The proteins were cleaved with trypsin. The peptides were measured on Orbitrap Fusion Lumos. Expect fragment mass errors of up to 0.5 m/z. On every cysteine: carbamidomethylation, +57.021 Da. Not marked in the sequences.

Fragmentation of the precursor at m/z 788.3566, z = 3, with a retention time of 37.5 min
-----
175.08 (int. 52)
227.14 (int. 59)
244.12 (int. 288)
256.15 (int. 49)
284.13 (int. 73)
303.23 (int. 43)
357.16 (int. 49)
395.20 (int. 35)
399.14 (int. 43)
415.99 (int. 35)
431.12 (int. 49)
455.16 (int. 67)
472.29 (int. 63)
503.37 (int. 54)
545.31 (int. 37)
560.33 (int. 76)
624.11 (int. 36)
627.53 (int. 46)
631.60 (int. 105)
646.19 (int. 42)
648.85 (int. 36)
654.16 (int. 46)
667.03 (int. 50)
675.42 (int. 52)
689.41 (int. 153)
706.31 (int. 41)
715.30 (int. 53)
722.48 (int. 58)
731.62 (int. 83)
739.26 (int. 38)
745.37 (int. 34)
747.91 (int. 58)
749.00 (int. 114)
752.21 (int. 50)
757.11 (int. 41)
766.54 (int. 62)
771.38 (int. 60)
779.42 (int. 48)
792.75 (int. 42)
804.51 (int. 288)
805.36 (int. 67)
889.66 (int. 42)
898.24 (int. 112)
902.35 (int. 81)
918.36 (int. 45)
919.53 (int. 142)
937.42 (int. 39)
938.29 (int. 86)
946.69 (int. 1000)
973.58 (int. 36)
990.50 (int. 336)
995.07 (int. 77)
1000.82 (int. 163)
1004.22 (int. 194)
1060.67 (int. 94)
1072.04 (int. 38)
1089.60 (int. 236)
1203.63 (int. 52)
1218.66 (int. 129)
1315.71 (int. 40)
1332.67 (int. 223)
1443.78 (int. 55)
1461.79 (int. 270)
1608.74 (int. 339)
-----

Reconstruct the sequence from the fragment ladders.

The precursor, m/z 788.3566 with charge state 3+, has neutral mass 2362.048 Da.

From a start of water plus a proton (19.018), the y ions read from the C-terminal end:
y1 175.08: +156.06 = R
y2 303.23: +128.15 = K/Q
y4 503.37: +200.14 = possibly A + E, or L/I + S, or T + V (order not shown)
y5 689.41: +186.04 = W
y6 804.51: +115.10 = D
y7 919.53: +115.02 = D
y8 990.50: +70.97 = A
y9 1089.60: +99.10 = V
y10 1218.66: +129.06 = E
y11 1332.67: +114.01 = N
y12 1461.79: +129.12 = E
y13 1608.74: +146.95 = F
Step from the last y ion to MH+: 754.32 = a stretch that the mass alone does not identify

From the N-terminus, the b series, with one proton (1.007) as its origin:
b2 244.12: +243.11 = possibly D + K/Q, or E + N, or G + W, or R + S (order not shown)
b3 357.16: +113.04 = L/I
b4 472.29: +115.13 = D
b 902.35: +430.06 = a stretch that the mass alone does not identify

Between the cleavages of b 472.29 and y 1608.74, by the precursor mass: 283.03 = possibly P + W (order not shown)

Partial sequence: [243.11 Da]LD[283.03 Da]FENEVADDW[200.14 Da](K/Q)R. I and L are not distinguished.

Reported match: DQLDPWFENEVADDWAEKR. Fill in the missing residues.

243.11 = DQ (calculated 243.086)
283.03 = PW (calculated 283.132)
200.14 = AE (calculated 200.080)
Peptide mass: 2362.050 Da (calculated).

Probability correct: 99%
Assignments:
y1	175.08
b2-NH3	227.14
b2	244.12
y2	303.23
b3	357.16
b4-NH3	455.16
b4	472.29
y4	503.37
y9 2+	545.31
y15 3+	631.60
y11 2+	667.03
y5	689.41
y12-H2O 2+	722.48
y12 2+	731.62
b13-H2O 2+	771.38
y6	804.51
y6 13C	805.36
y14 2+	898.24
b7	902.35
y7	919.53
y15 2+	946.69
y8	990.50
y16-H2O 2+	995.07
y16 2+	1004.22
y17 2+	1060.67
y9	1089.60
y10	1218.66
y11	1332.67
y12-H2O	1443.78
y12	1461.79
y13	1608.74